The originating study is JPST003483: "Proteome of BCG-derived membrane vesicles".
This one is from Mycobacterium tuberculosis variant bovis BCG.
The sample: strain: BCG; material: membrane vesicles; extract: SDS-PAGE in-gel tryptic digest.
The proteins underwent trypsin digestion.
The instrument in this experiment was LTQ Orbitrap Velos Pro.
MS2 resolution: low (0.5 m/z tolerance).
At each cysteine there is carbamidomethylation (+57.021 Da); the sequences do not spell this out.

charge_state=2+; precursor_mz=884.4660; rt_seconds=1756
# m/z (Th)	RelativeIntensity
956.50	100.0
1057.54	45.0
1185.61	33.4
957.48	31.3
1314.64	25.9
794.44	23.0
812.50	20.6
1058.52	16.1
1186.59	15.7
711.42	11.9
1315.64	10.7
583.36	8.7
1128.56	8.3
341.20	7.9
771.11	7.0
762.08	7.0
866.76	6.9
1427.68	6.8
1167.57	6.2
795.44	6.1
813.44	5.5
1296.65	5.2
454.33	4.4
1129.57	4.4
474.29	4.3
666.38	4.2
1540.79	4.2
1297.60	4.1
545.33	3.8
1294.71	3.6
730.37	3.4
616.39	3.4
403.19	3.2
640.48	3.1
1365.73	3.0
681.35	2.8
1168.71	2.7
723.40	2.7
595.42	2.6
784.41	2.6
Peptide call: VQLIEGATPENAAALDR (99%)
Elemental formula: C75H126N22O27 | Calculated mass: 1766.9163 Da | Precursor mass error: +0.7 ppm | Explained intensity: 94% | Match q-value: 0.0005 | Source protein: Putative lipoprotein LppK (lppK, P9WK75) | Protein positions: 78-94 | Measured neutral mass: 1766.917 Da
Peak assignments: {"b3": 341.20, "y3": 403.19, "b4": 454.33, "y4": 474.29, "y5": 545.33, "b5": 583.36, "y6": 616.39, "b6": 640.48, "b7": 711.42, "y7": 730.37, "y15-H2O 2+": 762.08, "y15 2+": 771.11, "a8": 784.41, "b8-H2O": 794.44, "b8": 812.50, "b8 13C": 813.44, "y9": 956.50, "y9 13C": 957.48, "y10": 1057.54, "y10 13C": 1058.52, "y11": 1128.56, "y11 13C": 1129.57, "y12-H2O": 1167.57, "y12-H2O 13C": 1168.71, "y12": 1185.61, "y12 13C": 1186.59, "b13": 1294.71, "y13-H2O": 1296.65, "y13": 1314.64, "y13 13C": 1315.64, "b14": 1365.73, "y14": 1427.68, "y15": 1540.79}